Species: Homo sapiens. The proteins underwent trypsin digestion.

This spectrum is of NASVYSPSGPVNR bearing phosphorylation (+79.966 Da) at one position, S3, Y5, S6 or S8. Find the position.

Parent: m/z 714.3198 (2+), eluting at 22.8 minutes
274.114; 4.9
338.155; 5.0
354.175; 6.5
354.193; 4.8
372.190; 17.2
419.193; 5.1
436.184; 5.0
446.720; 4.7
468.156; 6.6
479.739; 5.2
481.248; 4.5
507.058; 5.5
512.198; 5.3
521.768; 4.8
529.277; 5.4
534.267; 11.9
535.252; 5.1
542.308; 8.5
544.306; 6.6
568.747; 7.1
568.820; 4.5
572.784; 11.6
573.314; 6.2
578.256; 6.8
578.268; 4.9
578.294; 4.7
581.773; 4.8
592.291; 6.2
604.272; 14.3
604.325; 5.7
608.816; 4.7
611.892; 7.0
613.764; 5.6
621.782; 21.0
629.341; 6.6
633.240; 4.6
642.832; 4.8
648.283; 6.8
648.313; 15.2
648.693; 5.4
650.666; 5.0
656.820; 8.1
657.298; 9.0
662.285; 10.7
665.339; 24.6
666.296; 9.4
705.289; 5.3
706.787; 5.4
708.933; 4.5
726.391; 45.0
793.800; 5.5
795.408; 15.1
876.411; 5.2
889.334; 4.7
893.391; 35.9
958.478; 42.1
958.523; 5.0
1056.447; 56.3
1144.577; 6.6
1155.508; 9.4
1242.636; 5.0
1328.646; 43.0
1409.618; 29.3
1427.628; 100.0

S6 is the site: NASVYS[Phospho]PSGPVNR. What is seen for b(5) at 535.252 and y(8) at 893.391 fits S6 and does not fit Y5. S6, not S8, is consistent with y(6) at 629.341 and y(7) at 726.391. The signal assigned to b(4) at 372.190, y(8) at 893.391 and y(9) at 1056.447 is compatible with S6 and not with S3.

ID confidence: confident
Fragment ions:
b(4)-H2O: 354.175
b(4): 372.190
y(9)-H3PO4++: 479.739
y(10)-H3PO4++: 529.277
b(5): 535.252
y(5): 542.308
y(11)-H3PO4++: 572.784
y(10)++: 578.268
b(6)-H3PO4: 604.272
y(11)++: 621.782
y(6): 629.341
y(12)-H2O++: 648.283
y(12)++: 657.298
precursor-H3PO4++: 665.339
y(7): 726.391
y(8)-H3PO4: 795.408
y(8): 893.391
y(9)-H3PO4: 958.478
y(9): 1056.447
y(11)-H3PO4: 1144.577
y(10): 1155.508
precursor: 1427.628